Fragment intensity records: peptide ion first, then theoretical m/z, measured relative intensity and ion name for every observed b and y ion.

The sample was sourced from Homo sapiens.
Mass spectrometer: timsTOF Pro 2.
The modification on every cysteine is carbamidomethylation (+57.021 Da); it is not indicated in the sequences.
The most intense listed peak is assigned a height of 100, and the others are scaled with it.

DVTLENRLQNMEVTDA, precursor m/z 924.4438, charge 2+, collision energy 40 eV
Mz 941.505 Int 100 <b8>;
Mz 215.103 Int 78 <b2>;
Mz 306.130 Int 75 <y3>;
Mz 1290.611 Int 72 <y11>;
Mz 316.150 Int 70 <b3>;
Mz 907.383 Int 58 <y8>;
Mz 665.281 Int 56 <y6>;
Mz 1542.758 Int 50 <b13>;
Mz 1020.467 Int 42 <y9>;
Mz 1314.647 Int 41 <b11>;
Mz 405.198 Int 39 <y4>;
Mz 534.241 Int 37 <y5>;
Mz 828.421 Int 34 <b7>;
Mz 1069.564 Int 32 <b9>;
Mz 1443.690 Int 32 <b12>;
Mz 779.324 Int 22 <y7>;
Mz 558.277 Int 8 <b5>;
Mz 1183.607 Int 8 <b10>

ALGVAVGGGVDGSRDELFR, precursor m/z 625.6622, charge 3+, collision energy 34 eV
Mz 767.884 Int 100 <y15^2>;
Mz 732.365 Int 98 <y14^2>;
Mz 654.321 Int 88 <y12^2>;
Mz 682.831 Int 87 <y13^2>;
Mz 845.929 Int 87 <y17^2>;
Mz 490.251 Int 86 <y8^2>;
Mz 817.418 Int 86 <y16^2>;
Mz 341.218 Int 75 <b4>;
Mz 242.150 Int 65 <b3>;
Mz 597.299 Int 59 <y10^2>;
Mz 564.314 Int 55 <y4>;
Mz 322.187 Int 53 <y2>;
Mz 656.336 Int 42 <b15^2>;
Mz 679.341 Int 39 <y5>;
Mz 1094.522 Int 33 <y9>;
Mz 979.496 Int 30 <y8>;
Mz 598.823 Int 17 <b14^2>

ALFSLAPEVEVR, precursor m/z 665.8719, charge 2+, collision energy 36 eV
Mz 799.431 Int 100 <y7>;
Mz 728.394 Int 74 <y6>;
Mz 419.229 Int 30 <b4>;
Mz 1146.615 Int 24 <y10>;
Mz 928.514 Int 19 <b9>;
Mz 999.547 Int 11 <y9>

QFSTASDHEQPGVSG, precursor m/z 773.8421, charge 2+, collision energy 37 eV
Mz 416.214 Int 100 <y5>;
Mz 535.251 Int 83 <b5>;
Mz 1131.470 Int 82 <b10>;
Mz 1003.412 Int 60 <b9>;
Mz 363.166 Int 54 <b3>;
Mz 737.310 Int 47 <b7>;
Mz 1184.518 Int 47 <y12>;
Mz 874.369 Int 46 <b8>;
Mz 1285.544 Int 44 <b12>;
Mz 1271.550 Int 37 <y13>;
Mz 1012.433 Int 31 <y10>

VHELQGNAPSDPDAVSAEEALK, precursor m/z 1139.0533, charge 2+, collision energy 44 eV
Mz 778.384 Int 100 <b7>;
Mz 849.421 Int 68 <b8>;
Mz 747.388 Int 60 <y7>;
Mz 1148.533 Int 55 <b11>;
Mz 607.320 Int 38 <b5>;
Mz 479.261 Int 35 <b4>;
Mz 1129.573 Int 12 <y11>

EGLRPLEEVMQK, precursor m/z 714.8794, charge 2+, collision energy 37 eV
Mz 634.323 Int 100 <y5>;
Mz 505.280 Int 67 <y4>;
Mz 275.171 Int 57 <y2>;
Mz 406.212 Int 55 <y3>;
Mz 456.257 Int 47 <b4>;
Mz 1023.547 Int 45 <b9>;
Mz 924.479 Int 39 <b8>;
Mz 1282.646 Int 33 <b11>;
Mz 1154.587 Int 28 <b10>;
Mz 666.393 Int 26 <b6>;
Mz 973.502 Int 23 <y8>;
Mz 876.450 Int 19 <y7>;
Mz 795.436 Int 17 <b7>